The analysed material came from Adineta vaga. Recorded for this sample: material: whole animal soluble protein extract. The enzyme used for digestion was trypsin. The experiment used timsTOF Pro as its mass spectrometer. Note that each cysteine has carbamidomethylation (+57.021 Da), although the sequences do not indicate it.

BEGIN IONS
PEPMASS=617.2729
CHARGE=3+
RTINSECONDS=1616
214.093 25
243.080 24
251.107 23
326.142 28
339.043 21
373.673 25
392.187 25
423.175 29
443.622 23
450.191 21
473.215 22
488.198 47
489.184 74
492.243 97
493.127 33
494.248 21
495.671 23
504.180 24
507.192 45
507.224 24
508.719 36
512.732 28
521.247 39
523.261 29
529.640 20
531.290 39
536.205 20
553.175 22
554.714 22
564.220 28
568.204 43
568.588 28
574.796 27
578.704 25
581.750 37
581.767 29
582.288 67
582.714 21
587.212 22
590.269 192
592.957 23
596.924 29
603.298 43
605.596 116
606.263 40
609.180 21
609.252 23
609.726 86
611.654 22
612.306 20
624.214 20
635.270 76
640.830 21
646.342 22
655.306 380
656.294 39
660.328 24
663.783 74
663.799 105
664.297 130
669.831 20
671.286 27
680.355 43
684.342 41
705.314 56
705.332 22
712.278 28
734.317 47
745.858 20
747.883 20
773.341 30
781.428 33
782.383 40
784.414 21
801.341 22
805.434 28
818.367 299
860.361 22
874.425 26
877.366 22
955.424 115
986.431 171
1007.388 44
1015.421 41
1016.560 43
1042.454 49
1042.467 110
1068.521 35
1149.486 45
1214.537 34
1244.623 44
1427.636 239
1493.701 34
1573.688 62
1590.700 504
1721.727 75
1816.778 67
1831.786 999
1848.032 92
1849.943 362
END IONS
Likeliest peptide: QMYTFHSHYYTSER, 99%
Mods: none
Chemical formula: C83H112N22O25S
Mass error: +4.3 ppm
Explained intensity: 38%
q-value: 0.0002
From protein: Ubiquinol cytochrome c reductase (B3G4T7)
Protein positions: 116-129
Observed mass: 1848.797 Da
Residues the ladder does not order: T11-R14
Annotated peaks: y_4 = 492.24; y_5 = 655.31; y_6 = 818.37; y_7 = 955.42; y_8 = 1042.45; y_9++ = 590.27; y_10++ = 663.80; y_11 = 1427.64; y_12 = 1590.70; y_13 = 1721.73; b_3 = 423.18; b_5 = 671.29; y_6-NH3 = 801.34; y_8-H2O++ = 512.73; y_9-NH3++ = 581.75; y_11-H2O++ = 705.31; y_12-NH3 = 1573.69; b_2-NH3 = 243.08; b_4-NH3 = 507.19; b_7-H2O = 877.37; b_8-NH3 = 1015.42; int TFHS = 473.22; y_10++ isotope = 664.30